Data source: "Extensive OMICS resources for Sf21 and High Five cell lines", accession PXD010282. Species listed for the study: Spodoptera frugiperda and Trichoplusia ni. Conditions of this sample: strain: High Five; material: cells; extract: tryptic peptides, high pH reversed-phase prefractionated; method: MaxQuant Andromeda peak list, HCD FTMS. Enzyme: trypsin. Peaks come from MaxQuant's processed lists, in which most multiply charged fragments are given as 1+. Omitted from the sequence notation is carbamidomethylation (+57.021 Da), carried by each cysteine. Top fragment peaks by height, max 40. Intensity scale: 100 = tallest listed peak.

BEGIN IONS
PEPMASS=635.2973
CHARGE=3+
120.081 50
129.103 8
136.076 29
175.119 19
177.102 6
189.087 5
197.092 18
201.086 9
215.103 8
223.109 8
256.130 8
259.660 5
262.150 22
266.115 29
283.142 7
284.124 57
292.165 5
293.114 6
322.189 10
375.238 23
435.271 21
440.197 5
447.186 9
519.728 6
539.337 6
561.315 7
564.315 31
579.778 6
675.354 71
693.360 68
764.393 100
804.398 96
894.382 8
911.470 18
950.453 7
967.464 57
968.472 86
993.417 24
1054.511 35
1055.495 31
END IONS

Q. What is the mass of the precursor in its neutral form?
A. Mass (neutral) 1902.870 Da, computed as (m/z − 1.00728) × 3.

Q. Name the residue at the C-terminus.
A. Arginine [R].

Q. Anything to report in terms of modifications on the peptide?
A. Nope.

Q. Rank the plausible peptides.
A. YKEVDGDEGFAEELFR
Estimated probability: 99%
Lower-ranked matches: nothing close

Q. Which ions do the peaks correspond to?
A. immonium F at 120.081, immonium Y at 136.076, y1 at 175.119, internal AE at 201.086, internal VD at 215.103, b2 at 292.165, y2 at 322.189, y3 at 435.271, y4 at 564.315, y5-H2O at 675.354, y5 at 693.360, y6 at 764.393, y7 at 911.470, y8 at 968.472, b9 at 993.417

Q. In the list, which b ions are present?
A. b2 and b9.

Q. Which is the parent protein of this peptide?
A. UPF0518 protein GF15501 isoform X1 (LOC113499151, A0A7E5W3T6, Trichoplusia ni), residues 639 to 654.

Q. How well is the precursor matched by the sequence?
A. The calculated m/z is 635.2951, so the error is +3.4 ppm.